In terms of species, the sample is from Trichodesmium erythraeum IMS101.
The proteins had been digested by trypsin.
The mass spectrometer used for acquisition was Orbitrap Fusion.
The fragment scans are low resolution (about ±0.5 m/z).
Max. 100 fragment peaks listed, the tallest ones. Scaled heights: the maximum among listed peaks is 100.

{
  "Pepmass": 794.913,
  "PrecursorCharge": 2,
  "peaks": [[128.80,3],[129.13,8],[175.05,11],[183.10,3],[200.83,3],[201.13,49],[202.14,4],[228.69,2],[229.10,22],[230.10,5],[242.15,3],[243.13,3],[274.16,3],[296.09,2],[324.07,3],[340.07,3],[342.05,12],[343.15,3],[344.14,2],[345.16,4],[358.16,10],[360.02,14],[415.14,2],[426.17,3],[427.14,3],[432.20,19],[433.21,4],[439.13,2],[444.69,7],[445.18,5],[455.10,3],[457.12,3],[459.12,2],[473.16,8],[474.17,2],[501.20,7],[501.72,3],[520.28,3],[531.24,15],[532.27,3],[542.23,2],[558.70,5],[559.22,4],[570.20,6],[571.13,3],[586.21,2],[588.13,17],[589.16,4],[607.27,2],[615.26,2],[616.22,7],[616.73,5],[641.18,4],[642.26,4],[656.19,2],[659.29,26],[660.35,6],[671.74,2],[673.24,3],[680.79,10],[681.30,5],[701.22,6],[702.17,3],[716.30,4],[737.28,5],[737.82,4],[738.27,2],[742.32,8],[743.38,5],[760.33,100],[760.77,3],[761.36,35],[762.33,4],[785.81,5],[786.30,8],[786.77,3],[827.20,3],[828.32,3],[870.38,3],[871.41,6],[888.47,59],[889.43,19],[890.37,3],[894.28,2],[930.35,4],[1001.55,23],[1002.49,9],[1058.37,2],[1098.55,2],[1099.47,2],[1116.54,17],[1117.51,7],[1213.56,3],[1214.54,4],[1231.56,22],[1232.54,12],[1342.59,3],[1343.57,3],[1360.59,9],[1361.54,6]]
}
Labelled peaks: y1 175.05, a2 201.13, b2 229.10, y2 274.16, b3-H2O 340.07, y3 345.16, b3 358.16, y4 432.20, y4 13C 433.21, y8^2+ 444.69, b4-H2O 455.10, b4 473.16, b4 13C 474.17, y9^2+ 501.20, y5 531.24, y5 13C 532.27, y10^2+ 558.70, b5-H2O 570.20, b5 588.13, b5 13C 589.16, y11^2+ 616.22, y6-NH3 642.26, y6 659.29, y6 13C 660.35, a6 673.24, y12^2+ 680.79, b6 701.22, y13^2+ 737.28, y7-H2O 742.32, y7 760.33, y8-H2O 870.38, y8-NH3 871.41, y8 888.47, y8 13C 889.43, b8 930.35, y9 1001.55, y9 13C 1002.49, b9 1058.37, y10-H2O 1098.55, y10 1116.54, y10 13C 1117.51, y11-H2O 1213.56, y11-NH3 1214.54, y11 1231.56, y11 13C 1232.54, y12-H2O 1342.59, y12 1360.59, y12 13C 1361.54
Peptide: DLEDDLKTQVSAVR (confidence 99%)
PTMs: none
Molecular formula: C66H113N19O26
Monoisotopic mass: 1587.8104 Da
Matched intensity: 73%
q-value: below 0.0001